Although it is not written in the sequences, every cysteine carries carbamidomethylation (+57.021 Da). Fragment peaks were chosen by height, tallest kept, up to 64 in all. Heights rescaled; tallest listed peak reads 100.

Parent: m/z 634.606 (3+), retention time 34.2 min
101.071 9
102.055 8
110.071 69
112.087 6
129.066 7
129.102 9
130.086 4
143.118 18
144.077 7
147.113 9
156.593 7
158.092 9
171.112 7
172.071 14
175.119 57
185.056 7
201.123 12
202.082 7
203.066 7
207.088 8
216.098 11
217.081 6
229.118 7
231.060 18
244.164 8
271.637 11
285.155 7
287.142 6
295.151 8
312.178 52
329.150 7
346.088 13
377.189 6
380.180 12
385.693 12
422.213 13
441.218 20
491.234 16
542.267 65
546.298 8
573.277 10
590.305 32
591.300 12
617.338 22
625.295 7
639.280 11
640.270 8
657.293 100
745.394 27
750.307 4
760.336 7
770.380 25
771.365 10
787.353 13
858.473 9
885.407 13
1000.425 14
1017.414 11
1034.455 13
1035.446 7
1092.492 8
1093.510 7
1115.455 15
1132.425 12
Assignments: 102.055 -> imm E; 110.071 -> imm H; 112.087 -> imm R-NH3; 143.118 -> int(GL-CO); 144.077 -> a2; 156.593 -> y2++; 158.092 -> y1-NH3; 171.112 -> int(GL); 172.071 -> b2; 175.119 -> y1; 201.123 -> int(DL-CO); 203.066 -> int(DD-CO); 217.081 -> int(DT); 229.118 -> int(DL); 231.060 -> int(DD); 271.637 -> y4++; 285.155 -> b3; 295.151 -> y2-NH3; 312.178 -> y2; 329.150 -> y5++; 346.088 -> int(DDD); 385.693 -> y6++; 422.213 -> b4; 441.218 -> y3; 491.234 -> b5-H3PO4; 542.267 -> y4; 590.305 -> b6-H3PO4; 639.280 -> y5-H2O; 640.270 -> y5-NH3; 657.293 -> y5; 760.336 -> y13-H3PO4++; 770.380 -> y6; 787.353 -> b7; 885.407 -> y7; 1000.425 -> y8; 1017.414 -> b9; 1034.455 -> b10-H3PO4; 1115.455 -> y9; 1132.425 -> b10
Proposed peptide: NGLHS(ph)VVDDDLDTEHR, 98%
Explained intensity: 76%; Protein: Extracellular serine/threonine protein kinase FAM20C (FAM20C, Q8IXL6); Organism: Homo sapiens; Measured neutral mass: 1900.796 Da; Stretches of unproven order: N1-G2, S5-V7

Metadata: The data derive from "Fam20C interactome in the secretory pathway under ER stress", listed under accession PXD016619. Taxon: Homo sapiens. Recorded for this sample: strain: HepG2; material: cells; genotype: FLAG-tagged Fam20C overexpression; extract: anti-FLAG immunoprecipitation, in-gel digest. Digestion was done with trypsin. Instrument: Q Exactive; fragmentation: HCD.